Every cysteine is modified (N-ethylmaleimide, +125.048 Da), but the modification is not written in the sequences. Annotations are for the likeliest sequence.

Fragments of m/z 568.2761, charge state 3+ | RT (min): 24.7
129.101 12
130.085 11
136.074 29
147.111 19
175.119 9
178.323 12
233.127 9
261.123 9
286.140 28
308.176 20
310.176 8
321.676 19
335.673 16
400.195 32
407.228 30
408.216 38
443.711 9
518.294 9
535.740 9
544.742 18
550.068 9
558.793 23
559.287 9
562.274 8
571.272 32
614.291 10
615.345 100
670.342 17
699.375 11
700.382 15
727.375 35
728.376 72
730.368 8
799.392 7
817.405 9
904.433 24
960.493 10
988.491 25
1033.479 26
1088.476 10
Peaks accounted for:
  615.345 y5
  400.195 b6(2+)
  571.272 b4
  136.074 Imm-Y
  286.140 b4(2+)
  1033.479 y9
  904.433 y8
  308.176 y5(2+)
  544.742 b9(2+)
  670.342 b5
  335.673 b5(2+)
  1088.476 b9
  443.711 b7(2+)
  535.740 b9-18(2+)
  518.294 y4
  817.405 y7
  175.119 y1
  730.368 y6
  562.274 prec-18(3+)
  799.392 b6
Potential peptides:
#1 NRHYVESSDPETLR: 99%
PTMs: none
Elemental formula: C71H111N23O26
Matched intensity: 52%
Observed mass: 1701.806 Da
Order taken from the database: N1-Y4, E11-L13

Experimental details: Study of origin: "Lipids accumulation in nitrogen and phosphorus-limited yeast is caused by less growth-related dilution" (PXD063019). The study's record names Yarrowia lipolytica and Rhodotorula toruloides. Sample conditions: strain: IFO0880; material: cells; method: label-free data-dependent acquisition, Orbitrap Fusion Lumos. Protease for the digest: trypsin. Which fragmentation method? HCD.